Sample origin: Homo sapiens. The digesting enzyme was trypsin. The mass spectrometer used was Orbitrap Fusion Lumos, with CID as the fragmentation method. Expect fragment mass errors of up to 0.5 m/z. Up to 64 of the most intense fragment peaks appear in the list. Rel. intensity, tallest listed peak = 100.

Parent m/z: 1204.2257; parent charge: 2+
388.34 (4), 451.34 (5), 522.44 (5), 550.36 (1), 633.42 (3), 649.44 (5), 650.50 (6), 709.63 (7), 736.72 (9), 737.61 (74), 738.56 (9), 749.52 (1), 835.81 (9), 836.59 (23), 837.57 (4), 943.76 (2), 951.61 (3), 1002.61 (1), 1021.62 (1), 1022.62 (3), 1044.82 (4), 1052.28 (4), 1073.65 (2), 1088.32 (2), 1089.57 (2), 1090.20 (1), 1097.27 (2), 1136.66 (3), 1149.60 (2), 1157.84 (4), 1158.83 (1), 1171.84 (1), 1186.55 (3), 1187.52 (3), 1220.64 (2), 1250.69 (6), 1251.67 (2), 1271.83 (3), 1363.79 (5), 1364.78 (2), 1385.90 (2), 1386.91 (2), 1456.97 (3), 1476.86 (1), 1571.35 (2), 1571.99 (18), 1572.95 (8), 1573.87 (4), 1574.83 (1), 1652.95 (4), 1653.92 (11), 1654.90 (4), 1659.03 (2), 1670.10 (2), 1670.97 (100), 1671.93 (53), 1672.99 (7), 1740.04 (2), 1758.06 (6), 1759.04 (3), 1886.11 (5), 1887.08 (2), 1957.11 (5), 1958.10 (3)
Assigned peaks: y1 +K[+304.2071] (451.34), y2 +A (522.44), y3 +Q (650.50), y4 +V (749.52), y5 +S (836.59), y6 +D (951.61), y7 +A (1022.62), y8 +N (1136.66), y9 +N (1250.69), y10 +L (1363.79), y13 +PPL (1670.97), y13(2+) (835.81), b1 +[+304.2071]-K[+304.2071] (737.61), b4 +PPL (1044.82), b5 +L (1157.84), b6 +N (1271.83), b7 +N (1385.90), b8 +A (1456.97), b9 +D (1571.99), b10 +S (1659.03), b11 +V (1758.06), b12 +Q (1886.11), b12(2+) (943.76), b13 +A (1957.11), y3-17 (633.42), y13-18 (1652.95), y13-17 (1653.92), b11-18 (1740.04), a1 (709.63), b1+i (738.56), y5+i (837.57), b5+i (1158.83), y9+i (1251.67), y10+i (1364.78), b7+i (1386.91), b9+i (1572.95), y13-17+i (1654.90), y13+i (1671.93), b11+i (1759.04), b12+i (1887.08), b13+i (1958.10)
Best hit: [+304.2071]-K[+304.2071]PPLLNNADSVQAK[+304.2071]
Posterior probability: 0.99
Runners-up: -
Modified residues: a TMTpro tag on the N-terminus, a TMTpro tag on K1 and a TMTpro tag on K14 | Chemical formula: C89[13C]21H186N22[15N]6O30 | Precursor mass error: -2.0 ppm | Backbone bonds with an ion: 11 of 13 | From protein: Poly [ADP-ribose] polymerase 1 (PARP1, P09874) | Residues: 748-761 | Measured neutral mass: 2406.437 Da